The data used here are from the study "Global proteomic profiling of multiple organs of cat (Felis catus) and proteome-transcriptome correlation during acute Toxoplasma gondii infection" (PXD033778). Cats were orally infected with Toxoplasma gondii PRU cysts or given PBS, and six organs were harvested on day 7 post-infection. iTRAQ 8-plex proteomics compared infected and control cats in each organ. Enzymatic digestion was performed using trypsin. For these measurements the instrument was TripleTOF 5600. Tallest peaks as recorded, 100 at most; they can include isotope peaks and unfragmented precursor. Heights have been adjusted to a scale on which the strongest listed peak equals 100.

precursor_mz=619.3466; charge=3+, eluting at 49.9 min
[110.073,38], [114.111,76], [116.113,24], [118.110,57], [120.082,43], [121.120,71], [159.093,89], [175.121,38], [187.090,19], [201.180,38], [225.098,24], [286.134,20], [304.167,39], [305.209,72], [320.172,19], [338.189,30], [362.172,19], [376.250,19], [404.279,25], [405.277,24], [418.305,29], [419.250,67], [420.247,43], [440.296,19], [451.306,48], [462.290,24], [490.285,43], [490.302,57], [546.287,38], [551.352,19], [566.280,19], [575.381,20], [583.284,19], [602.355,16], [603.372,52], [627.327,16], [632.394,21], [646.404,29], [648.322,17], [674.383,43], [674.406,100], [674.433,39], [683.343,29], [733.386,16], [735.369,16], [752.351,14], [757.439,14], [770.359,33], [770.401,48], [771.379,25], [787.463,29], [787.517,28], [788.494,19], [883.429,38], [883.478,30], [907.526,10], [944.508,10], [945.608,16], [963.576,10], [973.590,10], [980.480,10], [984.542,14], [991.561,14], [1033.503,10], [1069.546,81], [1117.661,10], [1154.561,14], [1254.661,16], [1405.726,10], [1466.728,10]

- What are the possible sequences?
  (itraq8)-NALALWLSHLEER
P(correct): 0.99

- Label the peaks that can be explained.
  b4 674.406, W immonium 159.093, y8 1069.546, tag reporter 114.111, tag reporter 121.120, b1 419.250, tag reporter 118.110, b3 603.372, b2 490.285, y2 304.167, H immonium 110.073, y1 175.121, y4 546.287, y7 883.478, y5 683.343, tag reporter 116.113, a2 462.290, a3 575.381, y10²⁺ 627.327, b6 973.590

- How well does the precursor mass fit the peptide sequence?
  The error is -4.3 ppm, given a calculated m/z of 619.3492.

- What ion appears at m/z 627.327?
  m/z 627.327 = y10²⁺; the last 10 residues (ALWLSHLEER), charge 2+.

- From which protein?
  SAM domain-containing protein (SAMD4B, A0ABI7X3N3), residues 141 to 153.

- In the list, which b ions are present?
  b1, b2, b3, b4 and b6.